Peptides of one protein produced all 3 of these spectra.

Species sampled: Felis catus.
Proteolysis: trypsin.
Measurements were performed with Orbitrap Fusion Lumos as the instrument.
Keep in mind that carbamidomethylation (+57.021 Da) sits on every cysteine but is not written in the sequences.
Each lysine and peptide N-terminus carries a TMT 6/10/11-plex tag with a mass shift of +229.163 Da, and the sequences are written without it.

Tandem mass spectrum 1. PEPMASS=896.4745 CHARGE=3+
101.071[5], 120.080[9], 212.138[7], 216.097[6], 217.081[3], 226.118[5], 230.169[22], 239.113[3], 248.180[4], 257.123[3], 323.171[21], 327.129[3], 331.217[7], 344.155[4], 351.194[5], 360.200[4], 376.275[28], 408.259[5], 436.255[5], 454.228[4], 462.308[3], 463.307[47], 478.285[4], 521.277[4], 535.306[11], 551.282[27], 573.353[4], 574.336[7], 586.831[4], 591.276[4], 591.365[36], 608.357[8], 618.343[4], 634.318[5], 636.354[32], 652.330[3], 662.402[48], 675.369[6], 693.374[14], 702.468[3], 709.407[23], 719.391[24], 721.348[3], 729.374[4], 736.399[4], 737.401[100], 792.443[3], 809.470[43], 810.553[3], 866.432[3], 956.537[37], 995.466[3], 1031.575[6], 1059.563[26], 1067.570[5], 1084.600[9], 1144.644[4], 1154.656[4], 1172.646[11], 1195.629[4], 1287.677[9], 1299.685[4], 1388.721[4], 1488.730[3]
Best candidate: TFGTTPPQIDTSQQFFAQSK
Probability: 99%
Alternatives: none
Peak assignments: 737.401 [b5], 662.402 [y4], 463.307 [y2], 809.470 [y5], 956.537 [y6], 591.365 [y3], 636.354 [b4], 376.275 [y1], 551.282 [internal PPQID], 1059.563 [b8], 719.391 [b5-18], 709.407 [a5], 230.169 [intact tag], 323.171 [internal PPQ], 535.306 [b3], 1172.646 [b9], 1287.677 [b10], 120.080 [imm F], 1084.600 [y7], 608.357 [a4], 331.217 [b1], 574.336 [y3-17], 216.097 [internal SQ], 1031.575 [a8], 436.255 [internal PPQI], 226.118 [internal PQ], 101.071 [imm Q], 1067.570 [y7-17], 344.155 [internal SQQ], 454.228 [internal PQID], 1195.629 [y8-17], 1388.721 [b11], 478.285 [b2], 618.343 [b4-18], 1299.685 [y9], 573.353 [y3-18], 652.330 [internal PPQIDT], 257.123 [internal QQ], 792.443 [y5-17], 217.081 [internal DT]

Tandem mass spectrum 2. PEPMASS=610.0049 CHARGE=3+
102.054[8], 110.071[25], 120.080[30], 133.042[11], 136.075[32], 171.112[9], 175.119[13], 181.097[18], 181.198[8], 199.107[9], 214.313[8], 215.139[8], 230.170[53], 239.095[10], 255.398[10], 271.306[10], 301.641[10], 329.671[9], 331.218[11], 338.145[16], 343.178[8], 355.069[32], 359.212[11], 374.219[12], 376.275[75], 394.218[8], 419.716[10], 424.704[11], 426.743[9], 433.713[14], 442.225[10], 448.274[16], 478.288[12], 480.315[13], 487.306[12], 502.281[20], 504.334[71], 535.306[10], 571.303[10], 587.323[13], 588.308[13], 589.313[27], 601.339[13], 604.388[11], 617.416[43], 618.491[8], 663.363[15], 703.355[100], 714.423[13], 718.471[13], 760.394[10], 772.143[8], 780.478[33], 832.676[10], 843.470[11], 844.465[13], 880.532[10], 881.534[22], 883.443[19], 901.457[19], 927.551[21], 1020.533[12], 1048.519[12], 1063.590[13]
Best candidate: SGQSNPTFYLQK
Probability: 99%
Alternatives: none
Peak assignments: 703.355 [b5], 376.275 [y1], 504.334 [y2], 230.170 [intact tag], 617.416 [y3], 780.478 [y4], 136.075 [imm Y], 120.080 [imm F], 589.313 [b4], 927.551 [y5], 502.281 [b3], 883.443 [b7-18], 901.457 [b7], 181.097 [internal PT-18], 374.219 [b2], 1048.519 [b8], 1020.533 [a8], 487.306 [y2-17], 571.303 [b4-18], 171.112 [internal PT-28], 199.107 [internal PT]

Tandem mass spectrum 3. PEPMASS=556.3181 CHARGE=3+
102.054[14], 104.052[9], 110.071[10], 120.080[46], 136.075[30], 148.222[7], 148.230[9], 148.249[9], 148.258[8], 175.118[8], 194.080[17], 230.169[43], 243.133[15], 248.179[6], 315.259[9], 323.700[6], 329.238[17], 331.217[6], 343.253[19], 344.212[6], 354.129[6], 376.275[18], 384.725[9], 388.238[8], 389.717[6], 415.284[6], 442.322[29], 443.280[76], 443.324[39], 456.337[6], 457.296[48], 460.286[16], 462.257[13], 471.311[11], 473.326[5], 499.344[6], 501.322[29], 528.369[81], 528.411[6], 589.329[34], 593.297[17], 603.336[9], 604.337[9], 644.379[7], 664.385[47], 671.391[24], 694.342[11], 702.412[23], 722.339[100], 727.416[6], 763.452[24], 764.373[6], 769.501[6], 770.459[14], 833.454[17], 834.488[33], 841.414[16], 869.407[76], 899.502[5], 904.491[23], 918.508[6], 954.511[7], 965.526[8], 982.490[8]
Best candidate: SAIYVAMIETLAR
Probability: 99%
Alternatives: none
Peak assignments: 664.385 [b4], 230.169 [intact tag], 589.329 [y5], 834.488 [b6], 136.075 [imm Y], 501.322 [b3], 763.452 [b5], 904.491 [y8], 702.412 [y6], 833.454 [y7], 460.286 [y4], 102.054 [imm E], 104.052 [imm M], 388.238 [b2], 965.526 [b7], 175.118 [y1], 473.326 [a3]

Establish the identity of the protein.
Acyl-CoA dehydrogenase family member 11 (ACAD11, A0ABI8A4X9).

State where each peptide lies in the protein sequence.
SGQSNPTFYLQK (51-62), SAIYVAMIETLAR (143-155), TFGTTPPQIDTSQQFFAQSK (359-378).

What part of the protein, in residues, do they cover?
6%, that is 45 of 781 residues.